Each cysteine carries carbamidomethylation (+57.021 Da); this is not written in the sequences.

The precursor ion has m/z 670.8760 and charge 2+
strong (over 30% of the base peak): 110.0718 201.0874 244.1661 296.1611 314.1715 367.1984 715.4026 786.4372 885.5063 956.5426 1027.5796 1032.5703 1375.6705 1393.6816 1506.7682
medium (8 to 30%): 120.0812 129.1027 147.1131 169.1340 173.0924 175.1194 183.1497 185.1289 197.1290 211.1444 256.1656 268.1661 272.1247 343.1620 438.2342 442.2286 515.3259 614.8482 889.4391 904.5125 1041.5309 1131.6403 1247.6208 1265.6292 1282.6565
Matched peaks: 786.44: y_8, 201.09: b_2, 244.17: y_2, 1027.58: y_11, 885.51: y_9, 956.54: y_10, 715.40: y_7, 296.16: b_3-H2O, 314.17: b_3, 367.20: b_4-H2O, 211.14: int(LP), 129.10: y_1-H2O, 173.09: a_2, 183.15: int(LP-CO), 185.13: int(AI), 268.17: int(GLP), 438.23: b_5-H2O, 272.12: int(AAE), 256.17: int(AIA), 147.11: y_1
Likeliest peptide: EAIAAVAAETGLPK, 0.99
PTMs: none; Elemental formula: C59H101N15O20; Theoretical neutral mass: 1339.7347 Da; Precursor error: +2.0 ppm; Protein match: Ribosomal RNA small subunit methyltransferase I (rsmI, A0ABY3Z4U2); Residues: 254-267

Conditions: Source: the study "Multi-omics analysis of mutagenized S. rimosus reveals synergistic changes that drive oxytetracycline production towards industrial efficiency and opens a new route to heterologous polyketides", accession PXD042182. The sample was prepared from Streptomyces rimosus subsp. rimosus. Recorded for this sample: material: cells. Proteins were cut into peptides with trypsin. MS instrument: Q Exactive HF. Fragment m/z values are singly charged equivalents where a charge could be assigned, and as recorded otherwise.